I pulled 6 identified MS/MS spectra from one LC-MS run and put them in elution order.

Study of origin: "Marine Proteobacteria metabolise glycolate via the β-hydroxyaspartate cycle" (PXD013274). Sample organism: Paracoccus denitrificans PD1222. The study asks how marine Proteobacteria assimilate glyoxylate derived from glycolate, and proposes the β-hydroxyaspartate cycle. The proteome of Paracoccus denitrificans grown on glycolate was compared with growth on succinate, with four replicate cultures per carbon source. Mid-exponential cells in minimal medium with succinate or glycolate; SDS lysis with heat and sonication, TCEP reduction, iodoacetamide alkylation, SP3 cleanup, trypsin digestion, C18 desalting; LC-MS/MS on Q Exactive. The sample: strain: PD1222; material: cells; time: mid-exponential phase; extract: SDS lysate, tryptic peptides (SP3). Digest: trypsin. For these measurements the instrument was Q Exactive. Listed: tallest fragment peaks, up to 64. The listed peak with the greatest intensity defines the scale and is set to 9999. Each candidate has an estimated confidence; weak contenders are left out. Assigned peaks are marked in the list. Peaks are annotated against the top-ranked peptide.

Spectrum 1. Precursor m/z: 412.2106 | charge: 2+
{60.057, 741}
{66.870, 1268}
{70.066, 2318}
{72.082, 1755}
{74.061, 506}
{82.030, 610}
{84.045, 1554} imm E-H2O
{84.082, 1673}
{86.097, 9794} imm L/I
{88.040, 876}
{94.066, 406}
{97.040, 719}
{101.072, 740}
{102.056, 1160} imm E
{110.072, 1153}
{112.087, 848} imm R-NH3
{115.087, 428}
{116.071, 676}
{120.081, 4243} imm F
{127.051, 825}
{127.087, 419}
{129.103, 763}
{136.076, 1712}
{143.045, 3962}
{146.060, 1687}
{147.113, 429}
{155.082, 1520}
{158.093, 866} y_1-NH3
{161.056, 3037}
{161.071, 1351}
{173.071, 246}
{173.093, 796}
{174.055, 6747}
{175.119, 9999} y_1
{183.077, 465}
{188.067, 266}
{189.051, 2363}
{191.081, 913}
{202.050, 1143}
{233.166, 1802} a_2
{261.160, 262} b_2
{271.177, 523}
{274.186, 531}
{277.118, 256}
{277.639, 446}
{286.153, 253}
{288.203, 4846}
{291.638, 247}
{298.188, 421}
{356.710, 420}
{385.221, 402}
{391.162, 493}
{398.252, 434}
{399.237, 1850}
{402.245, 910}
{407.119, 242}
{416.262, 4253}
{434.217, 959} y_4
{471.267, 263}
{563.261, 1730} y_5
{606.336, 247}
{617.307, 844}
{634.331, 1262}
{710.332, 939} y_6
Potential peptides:
* IFEGMAR: good
Source protein: AMP-dependent synthetase and ligase (Pden_1719, A1B2S2) | Protein's organism: Paracoccus denitrificans | Observed mass: 822.407 Da

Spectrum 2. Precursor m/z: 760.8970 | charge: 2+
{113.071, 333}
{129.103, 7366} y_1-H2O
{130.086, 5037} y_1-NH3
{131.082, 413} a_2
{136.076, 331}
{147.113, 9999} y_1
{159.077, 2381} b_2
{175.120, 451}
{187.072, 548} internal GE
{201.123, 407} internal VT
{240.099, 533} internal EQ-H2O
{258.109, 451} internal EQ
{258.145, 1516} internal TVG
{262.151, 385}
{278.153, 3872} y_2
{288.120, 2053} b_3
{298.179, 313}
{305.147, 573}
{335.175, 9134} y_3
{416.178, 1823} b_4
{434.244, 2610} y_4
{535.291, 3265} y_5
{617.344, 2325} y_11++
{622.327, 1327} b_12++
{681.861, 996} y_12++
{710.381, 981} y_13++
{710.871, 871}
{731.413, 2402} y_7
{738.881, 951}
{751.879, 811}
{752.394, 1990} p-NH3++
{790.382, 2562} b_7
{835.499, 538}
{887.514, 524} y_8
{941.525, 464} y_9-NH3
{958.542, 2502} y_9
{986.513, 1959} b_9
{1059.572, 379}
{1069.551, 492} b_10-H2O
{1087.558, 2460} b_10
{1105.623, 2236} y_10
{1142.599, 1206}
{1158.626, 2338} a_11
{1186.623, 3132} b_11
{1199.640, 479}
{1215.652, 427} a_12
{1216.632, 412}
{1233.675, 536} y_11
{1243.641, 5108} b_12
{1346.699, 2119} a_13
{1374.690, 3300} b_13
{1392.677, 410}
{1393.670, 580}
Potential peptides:
* TGEQFARPVTVGMK: firm
Source protein: DNA-directed RNA polymerase subunit beta (rpoB, A1B015) | Protein's organism: Paracoccus denitrificans | Observed mass: 1519.779 Da

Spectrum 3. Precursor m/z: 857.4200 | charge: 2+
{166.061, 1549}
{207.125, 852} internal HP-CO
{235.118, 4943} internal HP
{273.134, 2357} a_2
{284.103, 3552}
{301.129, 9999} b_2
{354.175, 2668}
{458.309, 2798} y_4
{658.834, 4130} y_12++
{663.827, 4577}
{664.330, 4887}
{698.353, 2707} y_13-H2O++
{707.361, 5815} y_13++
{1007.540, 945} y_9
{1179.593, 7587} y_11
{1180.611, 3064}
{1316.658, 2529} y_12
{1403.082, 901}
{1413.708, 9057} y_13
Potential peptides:
* YHPHGDASIYDALVR: good
Source protein: DNA gyrase subunit A (gyrA, A1B8T7) | Protein's organism: Paracoccus denitrificans | Observed mass: 1712.825 Da

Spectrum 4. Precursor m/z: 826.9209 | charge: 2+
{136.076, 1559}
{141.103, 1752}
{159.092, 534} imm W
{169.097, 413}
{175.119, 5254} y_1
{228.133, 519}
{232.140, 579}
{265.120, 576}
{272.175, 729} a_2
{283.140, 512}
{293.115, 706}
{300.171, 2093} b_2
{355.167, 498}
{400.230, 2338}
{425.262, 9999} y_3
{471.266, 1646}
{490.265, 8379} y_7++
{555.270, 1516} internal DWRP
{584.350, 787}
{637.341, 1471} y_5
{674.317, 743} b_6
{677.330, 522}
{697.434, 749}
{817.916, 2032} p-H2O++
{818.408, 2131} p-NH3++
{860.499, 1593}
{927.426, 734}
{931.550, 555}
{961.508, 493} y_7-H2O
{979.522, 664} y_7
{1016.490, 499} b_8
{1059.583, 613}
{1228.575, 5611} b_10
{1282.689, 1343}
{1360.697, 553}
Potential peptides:
* IWTSADWRPDHLR: good
Source protein: Formyl transferase N-terminal domain-containing protein (Pden_0090, A1AY63) | Protein's organism: Paracoccus denitrificans | Observed mass: 1651.827 Da

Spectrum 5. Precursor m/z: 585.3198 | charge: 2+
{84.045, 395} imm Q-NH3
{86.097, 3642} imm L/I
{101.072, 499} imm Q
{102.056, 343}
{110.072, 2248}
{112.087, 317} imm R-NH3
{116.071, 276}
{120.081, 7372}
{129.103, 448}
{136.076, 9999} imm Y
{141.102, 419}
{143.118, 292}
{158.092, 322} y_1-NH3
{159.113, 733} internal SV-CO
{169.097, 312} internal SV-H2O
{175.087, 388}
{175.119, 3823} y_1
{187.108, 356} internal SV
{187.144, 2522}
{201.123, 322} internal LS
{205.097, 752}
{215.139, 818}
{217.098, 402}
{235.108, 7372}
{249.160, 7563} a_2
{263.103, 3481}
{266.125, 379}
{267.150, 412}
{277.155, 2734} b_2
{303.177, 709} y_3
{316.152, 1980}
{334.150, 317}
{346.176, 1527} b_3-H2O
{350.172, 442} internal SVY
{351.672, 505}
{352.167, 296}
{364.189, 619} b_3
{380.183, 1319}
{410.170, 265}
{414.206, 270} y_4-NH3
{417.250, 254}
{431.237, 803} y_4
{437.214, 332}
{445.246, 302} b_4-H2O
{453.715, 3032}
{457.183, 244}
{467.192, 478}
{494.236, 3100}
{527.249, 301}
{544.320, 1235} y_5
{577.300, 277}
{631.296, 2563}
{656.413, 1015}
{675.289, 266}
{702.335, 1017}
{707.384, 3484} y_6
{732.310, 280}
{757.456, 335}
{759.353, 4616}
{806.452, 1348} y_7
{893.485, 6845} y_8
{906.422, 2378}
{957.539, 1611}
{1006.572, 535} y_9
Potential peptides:
* YLSVYLQGAR: firm
Source protein: 5-bromo-4-chloroindolyl phosphate hydrolysis protein (Pden_0535, A1AZF3) | Protein's organism: Paracoccus denitrificans | Observed mass: 1168.625 Da
Apparently also in the isolation window: DFFGAHGFDR [z=2] - 263.103: b_2, 410.170: b_3, 437.214: y_3, 467.192: b_4, 494.236: y_4, 631.296: y_5, 675.289: b_6, 702.335: y_6, 732.310: b_7, 759.353: y_7, 906.422: y_8

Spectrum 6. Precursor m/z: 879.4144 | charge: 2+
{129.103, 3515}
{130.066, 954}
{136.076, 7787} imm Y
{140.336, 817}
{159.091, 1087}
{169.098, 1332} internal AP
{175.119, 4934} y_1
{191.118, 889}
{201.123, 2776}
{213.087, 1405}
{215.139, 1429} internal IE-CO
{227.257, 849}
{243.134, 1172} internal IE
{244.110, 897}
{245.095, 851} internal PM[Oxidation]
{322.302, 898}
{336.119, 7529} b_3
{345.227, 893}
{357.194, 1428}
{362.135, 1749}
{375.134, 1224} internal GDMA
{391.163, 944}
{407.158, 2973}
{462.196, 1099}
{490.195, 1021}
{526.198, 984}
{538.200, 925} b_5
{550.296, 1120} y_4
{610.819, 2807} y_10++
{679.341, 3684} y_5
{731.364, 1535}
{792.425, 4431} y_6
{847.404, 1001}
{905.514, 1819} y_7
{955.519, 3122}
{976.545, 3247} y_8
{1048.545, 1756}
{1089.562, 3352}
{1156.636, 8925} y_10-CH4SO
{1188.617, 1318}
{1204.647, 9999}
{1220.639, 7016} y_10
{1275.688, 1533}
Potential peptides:
* YGDMAPM[Oxidation]AIIEFVER: good
* YGDM[Oxidation]APMAIIEFVER: speculative
Positional isomers that this scan does not fully resolve.
Source protein: Large ribosomal subunit protein bL17 (rplQ, A1B053) | Protein's organism: Paracoccus denitrificans | Observed mass: 1756.814 Da